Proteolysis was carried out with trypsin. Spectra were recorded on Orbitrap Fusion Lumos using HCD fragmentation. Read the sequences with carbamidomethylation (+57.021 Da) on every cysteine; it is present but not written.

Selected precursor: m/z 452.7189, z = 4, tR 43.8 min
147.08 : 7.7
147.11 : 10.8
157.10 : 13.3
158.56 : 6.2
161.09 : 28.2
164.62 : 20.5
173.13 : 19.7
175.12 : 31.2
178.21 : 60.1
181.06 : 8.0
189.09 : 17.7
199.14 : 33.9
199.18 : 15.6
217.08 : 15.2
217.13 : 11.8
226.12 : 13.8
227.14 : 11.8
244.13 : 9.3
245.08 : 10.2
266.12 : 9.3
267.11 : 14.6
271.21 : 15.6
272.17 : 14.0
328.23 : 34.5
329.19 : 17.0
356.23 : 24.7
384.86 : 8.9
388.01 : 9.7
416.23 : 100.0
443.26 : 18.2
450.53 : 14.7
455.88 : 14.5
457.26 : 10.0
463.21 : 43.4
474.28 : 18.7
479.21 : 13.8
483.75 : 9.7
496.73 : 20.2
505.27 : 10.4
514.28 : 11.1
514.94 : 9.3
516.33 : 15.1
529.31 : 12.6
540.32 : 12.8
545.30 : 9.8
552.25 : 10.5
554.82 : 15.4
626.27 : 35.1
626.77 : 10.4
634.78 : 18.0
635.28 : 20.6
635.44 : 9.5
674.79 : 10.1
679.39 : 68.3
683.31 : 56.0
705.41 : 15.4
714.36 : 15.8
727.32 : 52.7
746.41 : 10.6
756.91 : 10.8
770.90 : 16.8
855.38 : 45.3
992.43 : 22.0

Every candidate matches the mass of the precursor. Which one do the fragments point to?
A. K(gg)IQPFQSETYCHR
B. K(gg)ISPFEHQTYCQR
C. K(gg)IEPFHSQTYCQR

The answer is B, K(gg)ISPFEHQTYCQR. Matched ions (b and y): 2 for A, 12 for B and 6 for C.

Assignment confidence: very strong, 99%
Matched peaks: y1 +R (175.12), y3 +CQ (463.21), y4 +Y (626.27), y5 +T (727.32), y6 +Q (855.38), y7 +H (992.43), y7 2+ (496.73), y9 2+ +FE (634.78), y10 2+ +P (683.31), y10 3+ (455.88), b2 +K(gg)I (356.23), b3 +S (443.26), y8-H2O 2+ (552.25), y10-NH3 2+ (674.79), a2 (328.23), y9 2+ 13C (635.28)